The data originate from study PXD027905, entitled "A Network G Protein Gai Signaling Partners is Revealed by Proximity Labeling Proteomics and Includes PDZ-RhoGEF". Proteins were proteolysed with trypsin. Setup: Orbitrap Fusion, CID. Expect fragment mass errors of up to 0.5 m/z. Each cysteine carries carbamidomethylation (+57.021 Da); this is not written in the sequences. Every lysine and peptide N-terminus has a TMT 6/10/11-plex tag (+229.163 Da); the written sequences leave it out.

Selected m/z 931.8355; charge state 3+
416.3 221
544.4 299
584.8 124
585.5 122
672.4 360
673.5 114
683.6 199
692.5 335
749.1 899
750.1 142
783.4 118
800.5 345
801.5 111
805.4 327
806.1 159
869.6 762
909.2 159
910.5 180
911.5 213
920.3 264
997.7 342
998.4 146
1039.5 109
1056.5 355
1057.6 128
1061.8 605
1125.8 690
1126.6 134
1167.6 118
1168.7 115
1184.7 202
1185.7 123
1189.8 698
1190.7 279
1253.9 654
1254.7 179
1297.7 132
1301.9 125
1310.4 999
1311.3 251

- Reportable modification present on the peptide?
  Modifications to report: none.

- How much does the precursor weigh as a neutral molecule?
  Result 2792.485 Da; calc: (m/z − 1.00728) × 3.

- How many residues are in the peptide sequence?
  It has 22 residues.

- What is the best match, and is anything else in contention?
  SSHLEVSQASQLLQQQQQQQLR
Confidence: high
Other possibilities: n/a

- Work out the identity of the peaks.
  416.3 [y3], 544.4 [y4], 584.8 [b9^2], 672.4 [y5], 673.5 [y5 M+1], 683.6 [b11-H2O^2], 692.5 [b11^2], 749.1 [b12^2], 783.4 [b5], 800.5 [y6], 801.5 [y6 M+1], 805.4 [b13^2], 869.6 [b14^2], 910.5 [y7-H2O], 911.5 [y7-NH3], 997.7 [b16^2], 1039.5 [y8-NH3], 1056.5 [y8], 1057.6 [y8 M+1], 1061.8 [b17^2], 1125.8 [b18^2], 1167.6 [y9-NH3], 1184.7 [y9], 1185.7 [y9 M+1], 1189.8 [b19^2], 1253.9 [b20^2], 1297.7 [y10], 1310.4 [b21^2]

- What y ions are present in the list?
  y3, y4, y5, y6, y8, y9 and y10.

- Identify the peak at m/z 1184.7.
  The peak at m/z 1184.7 is assigned to y9, which represents the last 9 residues (QQQQQQQLR), charge 1+.

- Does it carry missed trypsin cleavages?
  Missed sites: 0.

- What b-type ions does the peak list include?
  b5, b9, b11, b12, b13, b14, b16, b17, b18, b19, b20 and b21.